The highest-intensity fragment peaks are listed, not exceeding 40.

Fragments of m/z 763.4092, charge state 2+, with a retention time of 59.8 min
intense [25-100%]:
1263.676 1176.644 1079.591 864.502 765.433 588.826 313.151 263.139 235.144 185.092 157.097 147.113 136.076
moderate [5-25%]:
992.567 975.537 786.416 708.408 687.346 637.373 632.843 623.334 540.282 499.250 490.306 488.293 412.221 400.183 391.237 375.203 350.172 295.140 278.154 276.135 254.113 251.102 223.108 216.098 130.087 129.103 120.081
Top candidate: VYSPSQVGAFVLMK (0.99)
Mods: none
Theoretical neutral mass: 1524.8010 Da
Error: +1.8 ppm
Share of listed intensity explained: 94%
Cleavages seen: 12 of 13
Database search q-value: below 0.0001
Fragment annotation: 147.113 (y(1)), 278.154 (y(2)), 391.237 (y(3)), 490.306 (y(4)), 637.373 (y(5)), 708.408 (y(6)), 765.433 (y(7)), 864.502 (y(8)), 992.567 (y(9)), 1079.591 (y(10)), 1176.644 (y(11)), 588.826 (y(11)^2), 1263.676 (y(12)), 263.139 (b(2)), 350.172 (b(3)), 129.103 (y(1)-18), 130.087 (y(1)-17), 975.537 (y(9)-17), 623.334 (y(12)-18^2), 235.144 (a(2)), 157.097 (internal VG), 185.092 (internal SP), 216.098 (internal SQ), 223.108 (internal YS-28), 251.102 (internal YS), 276.135 (internal GAF), 295.140 (internal PSQ-18), 313.151 (internal PSQ), 375.203 (internal VGAF), 400.183 (internal SPSQ), 412.221 (internal PSQV), 540.282 (internal PSQVGA), 120.081 (F immonium), 136.076 (Y immonium)

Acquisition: Enzyme used for proteolysis: trypsin. Fragmentation technique: HCD.